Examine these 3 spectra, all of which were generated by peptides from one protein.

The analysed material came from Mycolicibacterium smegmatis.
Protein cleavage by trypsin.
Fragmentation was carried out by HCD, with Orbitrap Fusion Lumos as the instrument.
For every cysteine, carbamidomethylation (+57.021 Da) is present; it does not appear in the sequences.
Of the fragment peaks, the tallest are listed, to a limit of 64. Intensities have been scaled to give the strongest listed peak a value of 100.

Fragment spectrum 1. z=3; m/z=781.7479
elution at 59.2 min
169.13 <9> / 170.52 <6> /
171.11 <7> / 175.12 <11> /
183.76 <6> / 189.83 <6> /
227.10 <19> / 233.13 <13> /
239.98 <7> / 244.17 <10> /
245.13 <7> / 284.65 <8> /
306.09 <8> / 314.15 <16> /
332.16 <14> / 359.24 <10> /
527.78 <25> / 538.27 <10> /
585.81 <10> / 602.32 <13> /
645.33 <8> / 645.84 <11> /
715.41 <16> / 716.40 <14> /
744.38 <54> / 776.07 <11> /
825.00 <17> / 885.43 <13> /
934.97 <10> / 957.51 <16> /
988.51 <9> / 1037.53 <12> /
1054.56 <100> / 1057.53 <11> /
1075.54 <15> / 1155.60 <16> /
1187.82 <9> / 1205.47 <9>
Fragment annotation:
175.12: y1
245.13: internal PF
314.15: internal PFS-H2O
332.16: internal PFS
359.24: y3
527.78: y9++
538.27: b9++
585.81: b10-H2O++
602.32: y5
645.33: b11++
645.84: b11++ isotope
715.41: y6
744.38: b6
776.07: prec-NH3+++
957.51: y8
988.51: b8
1037.53: y9-NH3
1054.56: y9
1057.53: b9-H2O
1075.54: b9
1155.60: y10
Match: YRVPPMPFSLTPNQLQDLAR
P(correct): 0.99

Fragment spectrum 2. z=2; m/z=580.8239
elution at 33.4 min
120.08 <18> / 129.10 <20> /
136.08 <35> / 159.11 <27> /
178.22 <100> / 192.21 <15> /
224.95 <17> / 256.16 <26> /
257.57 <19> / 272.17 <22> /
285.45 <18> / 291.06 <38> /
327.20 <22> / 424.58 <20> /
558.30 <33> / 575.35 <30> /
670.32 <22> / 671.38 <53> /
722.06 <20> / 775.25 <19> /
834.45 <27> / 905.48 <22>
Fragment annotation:
136.08: immonium Y
256.16: b3
272.17: y2
327.20: b4
558.30: y5
671.38: y6
834.45: y7
905.48: y8
Match: AALAYLSAQPR
P(correct): 0.99

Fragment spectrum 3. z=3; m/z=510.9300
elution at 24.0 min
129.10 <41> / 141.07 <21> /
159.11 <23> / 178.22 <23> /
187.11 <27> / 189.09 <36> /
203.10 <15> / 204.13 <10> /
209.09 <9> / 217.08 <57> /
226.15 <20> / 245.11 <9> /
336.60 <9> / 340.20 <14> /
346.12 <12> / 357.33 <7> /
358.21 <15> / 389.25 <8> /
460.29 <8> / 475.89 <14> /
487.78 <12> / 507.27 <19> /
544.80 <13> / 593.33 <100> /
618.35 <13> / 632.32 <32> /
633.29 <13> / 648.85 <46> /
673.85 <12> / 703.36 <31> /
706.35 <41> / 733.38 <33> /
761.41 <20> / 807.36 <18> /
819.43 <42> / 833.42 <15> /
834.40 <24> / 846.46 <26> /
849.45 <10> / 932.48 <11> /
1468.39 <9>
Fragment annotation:
189.09: a2
217.08: b2
340.20: internal PGGK
346.12: b3
389.25: y3
460.29: y4
487.78: y9++
544.80: y11++
593.33: y12++
618.35: y6
648.85: y13-H2O++
733.38: y7
846.46: y8
Match: SEEPGGKIDASALTR
P(correct): 0.99

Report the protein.
O-methyltransferase Omt (omt, I7GBD4).

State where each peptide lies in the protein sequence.
SEEPGGKIDASALTR (4-18), AALAYLSAQPR (77-87), YRVPPMPFSLTPNQLQDLAR (214-233).

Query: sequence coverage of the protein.
46/280 residues (16%).